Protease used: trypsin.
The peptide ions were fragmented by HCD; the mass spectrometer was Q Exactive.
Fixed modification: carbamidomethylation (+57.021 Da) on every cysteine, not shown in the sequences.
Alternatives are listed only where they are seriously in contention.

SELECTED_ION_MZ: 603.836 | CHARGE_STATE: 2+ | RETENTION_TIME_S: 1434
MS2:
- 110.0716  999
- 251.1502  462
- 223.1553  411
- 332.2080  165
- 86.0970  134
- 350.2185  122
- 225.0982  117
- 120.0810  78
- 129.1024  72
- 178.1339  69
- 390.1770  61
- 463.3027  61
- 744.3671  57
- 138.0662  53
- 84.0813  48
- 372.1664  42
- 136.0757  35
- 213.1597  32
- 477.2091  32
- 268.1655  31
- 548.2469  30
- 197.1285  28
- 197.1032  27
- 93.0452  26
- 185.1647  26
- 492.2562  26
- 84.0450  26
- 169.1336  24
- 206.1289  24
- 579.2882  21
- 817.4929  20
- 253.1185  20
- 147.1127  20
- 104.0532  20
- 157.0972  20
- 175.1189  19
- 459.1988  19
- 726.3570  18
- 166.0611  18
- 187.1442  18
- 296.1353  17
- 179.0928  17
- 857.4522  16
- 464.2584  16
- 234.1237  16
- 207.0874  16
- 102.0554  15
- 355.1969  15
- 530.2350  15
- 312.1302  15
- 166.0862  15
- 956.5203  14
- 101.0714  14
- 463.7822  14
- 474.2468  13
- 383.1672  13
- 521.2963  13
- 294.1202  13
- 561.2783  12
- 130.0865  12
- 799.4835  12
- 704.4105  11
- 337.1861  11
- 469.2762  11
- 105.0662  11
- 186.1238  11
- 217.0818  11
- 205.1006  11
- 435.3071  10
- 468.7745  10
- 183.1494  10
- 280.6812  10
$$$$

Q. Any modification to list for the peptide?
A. No.

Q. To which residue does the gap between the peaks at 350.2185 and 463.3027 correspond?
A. Spacing 113.0842 -> leucine or isoleucine (L/I), residue mass 113.0841.

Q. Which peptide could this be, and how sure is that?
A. HLVLPVASHSF
Reliability: 99%
Runners-up: none in contention

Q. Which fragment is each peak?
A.
| m/z | ion |
|---|---|
| 110.0716 | immonium H |
| 251.1502 | b2 |
| 223.1553 | a2 |
| 332.2080 | b3-H2O |
| 86.0970 | immonium L/I |
| 350.2185 | b3 |
| 225.0982 | internal SH |
| 120.0810 | immonium F |
| 390.1770 | y3 |
| 463.3027 | b4 |
| 744.3671 | y7 |
| 372.1664 | y3-H2O |
| 213.1597 | internal LV |
| 477.2091 | y4 |
| 268.1655 | internal PVA |
| 548.2469 | y5 |
| 197.1285 | internal PV |
| 197.1032 | internal SH-CO |
| 185.1647 | internal LV-CO |
| 492.2562 | internal PVASH |
| 169.1336 | internal PV-CO |
| 579.2882 | internal PVASHS |
| 817.4929 | b8 |
| 253.1185 | y2 |
| 459.1988 | y4-H2O |
| 726.3570 | y7-H2O |
| 296.1353 | internal ASH |
| 857.4522 | y8 |
| 207.0874 | internal SH-H2O |
| 355.1969 | internal PVAS |
| 530.2350 | y5-H2O |
| 312.1302 | internal SHS |
| 166.0862 | y1 |
| 956.5203 | y9 |
| 383.1672 | internal ASHS |
| 521.2963 | b10^2+ |
| 294.1202 | internal SHS-H2O |
| 799.4835 | b8-H2O |
| 469.2762 | b9-H2O^2+ iso1 |
| 435.3071 | a4 |
| 468.7745 | b9-H2O^2+ |
| 280.6812 | b5^2+ |

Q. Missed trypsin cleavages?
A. Missed sites: 0.

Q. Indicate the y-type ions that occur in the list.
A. y1, y2, y3, y4, y5, y7, y8 and y9.

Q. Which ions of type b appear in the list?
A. b2, b3, b4, b5, b8 and b10.

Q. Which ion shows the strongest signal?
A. m/z 110.0716 is assigned as immonium H, that is, the immonium ion of histidine.